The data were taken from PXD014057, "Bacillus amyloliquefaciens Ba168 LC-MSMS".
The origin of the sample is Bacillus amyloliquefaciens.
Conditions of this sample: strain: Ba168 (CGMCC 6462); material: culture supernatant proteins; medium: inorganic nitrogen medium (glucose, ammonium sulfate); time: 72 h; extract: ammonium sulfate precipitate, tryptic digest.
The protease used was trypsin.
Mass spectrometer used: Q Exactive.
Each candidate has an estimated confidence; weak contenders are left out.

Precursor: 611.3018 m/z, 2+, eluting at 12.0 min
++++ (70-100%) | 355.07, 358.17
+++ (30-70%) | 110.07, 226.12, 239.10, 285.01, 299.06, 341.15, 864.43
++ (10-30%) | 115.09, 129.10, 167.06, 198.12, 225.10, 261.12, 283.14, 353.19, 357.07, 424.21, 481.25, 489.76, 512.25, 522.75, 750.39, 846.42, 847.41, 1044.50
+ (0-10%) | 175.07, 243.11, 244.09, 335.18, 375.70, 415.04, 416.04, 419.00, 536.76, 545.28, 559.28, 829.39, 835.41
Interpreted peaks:
y3 +QGG 261.12
y4 +P 358.17
b2 +HS 225.10
b3 +K 353.19
b7 750.39
b7 2+ 375.70
b8 +N 864.43
b9 2+ +P 481.25
b10 2+ +Q 545.28
y3-H2O 243.11
y3-NH3 244.09
y4-NH3 341.15
b3-H2O 335.18
b8-H2O 846.42
b8-NH3 847.41
b8-NH3 2+ 424.21
b10-NH3 2+ 536.76
internal-PQ-CO 198.12
internal-PQ 226.12
internal-ANP 283.14
internal-PTQAN 512.25
Imm-H 110.07
Suggested sequence: HSKPTQANPQGG (prob. 0.99)
Chemical formula: C50H80N18O18
Precursor mass error: -0.6 ppm
Matched intensity: 56%
Backbone bonds with an ion: 6 of 11
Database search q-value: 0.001
Peptide ends: one end was not made by the enzyme